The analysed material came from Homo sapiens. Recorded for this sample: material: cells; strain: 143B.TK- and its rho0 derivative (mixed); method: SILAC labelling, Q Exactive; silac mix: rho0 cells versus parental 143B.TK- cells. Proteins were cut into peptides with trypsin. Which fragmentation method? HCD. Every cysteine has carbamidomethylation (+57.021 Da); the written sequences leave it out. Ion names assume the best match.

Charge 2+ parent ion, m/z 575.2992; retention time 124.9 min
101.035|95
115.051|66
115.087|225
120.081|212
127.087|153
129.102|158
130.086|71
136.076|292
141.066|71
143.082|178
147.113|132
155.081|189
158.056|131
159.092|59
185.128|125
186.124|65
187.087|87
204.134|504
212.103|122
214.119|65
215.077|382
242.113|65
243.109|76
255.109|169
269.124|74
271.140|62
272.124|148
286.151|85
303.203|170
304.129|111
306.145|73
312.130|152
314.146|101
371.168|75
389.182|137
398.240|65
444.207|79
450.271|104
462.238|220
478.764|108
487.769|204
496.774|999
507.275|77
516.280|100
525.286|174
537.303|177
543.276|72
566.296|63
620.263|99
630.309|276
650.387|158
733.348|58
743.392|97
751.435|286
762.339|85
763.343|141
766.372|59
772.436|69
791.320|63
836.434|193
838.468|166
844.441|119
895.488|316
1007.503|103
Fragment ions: 147.11 (y1 +K), 204.13 (y2 +G), 303.20 (y3 +V), 450.27 (y4 +F), 537.30 (y5 +S), 650.39 (y6 +L), 751.44 (y7 +T), 838.47 (y8 +S), 895.49 (y9 +G), 496.77 (y10 2+ +P), 525.29 (y11 2+ +G), 101.04 (b1 +(carb)-G), 158.06 (b2 +G), 255.11 (b3 +P), 312.13 (b4 +G), 129.10 (y1-H2O), 130.09 (y1-NH3), 186.12 (y2-H2O), 487.77 (y10-H2O 2+), 516.28 (y11-H2O 2+), 566.30 (p-H2O 2+), 127.09 (internal GP-CO), 155.08 (internal GP), 212.10 (internal GPG), 242.11 (internal PGS), 543.28 (internal PGSTLS), 120.08 (imm(F))
Candidate: (carb)-GGPGSTLSFVGK
Match confidence: 0.99
Modifications: carbamylation on the N-terminus; Elemental formula: C50H80N14O17; Calculated mass: 1148.5826 Da; Intensity explained: 54%; Protein's organism: Homo sapiens